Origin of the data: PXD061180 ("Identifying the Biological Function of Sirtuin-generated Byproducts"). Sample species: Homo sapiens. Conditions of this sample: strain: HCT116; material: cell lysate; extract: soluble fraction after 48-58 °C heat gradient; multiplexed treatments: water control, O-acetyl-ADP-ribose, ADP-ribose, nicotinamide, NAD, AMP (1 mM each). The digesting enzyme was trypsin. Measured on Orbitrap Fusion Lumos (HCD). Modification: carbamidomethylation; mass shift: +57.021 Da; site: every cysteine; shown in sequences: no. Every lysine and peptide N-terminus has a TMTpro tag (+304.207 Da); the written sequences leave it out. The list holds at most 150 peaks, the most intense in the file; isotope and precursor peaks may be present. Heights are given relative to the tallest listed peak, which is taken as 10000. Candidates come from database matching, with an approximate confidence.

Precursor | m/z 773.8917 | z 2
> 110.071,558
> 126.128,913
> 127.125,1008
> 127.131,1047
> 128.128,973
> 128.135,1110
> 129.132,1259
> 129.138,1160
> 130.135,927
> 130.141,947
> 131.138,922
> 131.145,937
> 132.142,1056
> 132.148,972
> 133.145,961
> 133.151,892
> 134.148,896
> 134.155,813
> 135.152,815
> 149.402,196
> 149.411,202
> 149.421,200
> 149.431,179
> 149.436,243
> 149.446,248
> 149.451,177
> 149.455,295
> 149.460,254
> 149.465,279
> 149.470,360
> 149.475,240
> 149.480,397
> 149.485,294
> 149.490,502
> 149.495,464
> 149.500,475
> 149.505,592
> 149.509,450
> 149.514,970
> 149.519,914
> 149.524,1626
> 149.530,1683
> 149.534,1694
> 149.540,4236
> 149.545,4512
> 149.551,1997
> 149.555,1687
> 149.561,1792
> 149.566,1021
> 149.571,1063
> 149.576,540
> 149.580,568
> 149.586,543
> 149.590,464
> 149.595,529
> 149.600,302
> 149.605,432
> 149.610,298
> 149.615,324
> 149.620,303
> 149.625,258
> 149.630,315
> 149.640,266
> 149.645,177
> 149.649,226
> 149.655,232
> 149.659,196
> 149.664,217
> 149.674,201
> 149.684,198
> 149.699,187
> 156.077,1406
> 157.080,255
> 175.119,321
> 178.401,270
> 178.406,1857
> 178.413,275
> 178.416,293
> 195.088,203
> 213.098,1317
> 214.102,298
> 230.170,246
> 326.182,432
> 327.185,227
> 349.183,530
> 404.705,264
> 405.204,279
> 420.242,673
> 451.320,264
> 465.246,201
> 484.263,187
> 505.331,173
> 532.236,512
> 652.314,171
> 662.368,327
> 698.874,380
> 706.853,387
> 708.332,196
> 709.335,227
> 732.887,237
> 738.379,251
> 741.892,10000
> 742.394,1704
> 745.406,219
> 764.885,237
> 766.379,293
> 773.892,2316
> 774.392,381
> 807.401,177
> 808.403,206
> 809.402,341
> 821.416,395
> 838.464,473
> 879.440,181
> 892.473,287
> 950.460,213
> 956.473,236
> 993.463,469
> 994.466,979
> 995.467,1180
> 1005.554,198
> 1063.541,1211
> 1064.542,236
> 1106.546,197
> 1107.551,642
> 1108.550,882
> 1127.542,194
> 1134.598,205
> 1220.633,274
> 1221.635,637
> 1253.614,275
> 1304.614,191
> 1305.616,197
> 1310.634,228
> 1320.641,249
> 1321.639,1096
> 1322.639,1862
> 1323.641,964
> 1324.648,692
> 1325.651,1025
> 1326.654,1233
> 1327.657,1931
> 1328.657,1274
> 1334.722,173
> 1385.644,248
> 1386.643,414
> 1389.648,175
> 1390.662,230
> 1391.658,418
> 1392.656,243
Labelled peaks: y1 (175.119), y3 (349.183), y6 (738.379), y9 (1127.542), b1 (420.242), b3 (662.368), b4 (809.402), b5 (956.473), y7-CH4SO (821.416), y8-CH4SO (950.460), y9-CH4SO (1063.541), b4-CH4SO (745.406), b5-CH4SO (892.473), b6-CH4SO (1005.554), b7-CH4SO (1134.598), b8-CH4SO (1221.635), a2 (505.331), p-CH4SO^2 (741.892), p-H2O^2 (764.885), p^2 (773.892), tag reporter (126.128), tag reporter (127.125), tag reporter (127.131), tag reporter (128.128), tag reporter (128.135), tag reporter (129.132), tag reporter (129.138), tag reporter (130.135), tag reporter (130.141), tag reporter (131.138), tag reporter (131.145), tag reporter (132.142), tag reporter (132.148), tag reporter (133.145), tag reporter (133.151), tag reporter (134.148), tag reporter (134.155), tag reporter (135.152), p-CH4SO^2 13C (742.394), p^2 13C (774.392), y9-CH4SO 13C (1064.542)
Match: DIEM[Oxidation]FLESSR (confidence 0.90)
PTMs: oxidation on M4; Error: +1.2 ppm; Cleavages seen: 6 of 9; Species: Homo sapiens; Observed mass: 1545.769 Da; Residues whose order the peaks leave open: I2-E3, L6-E7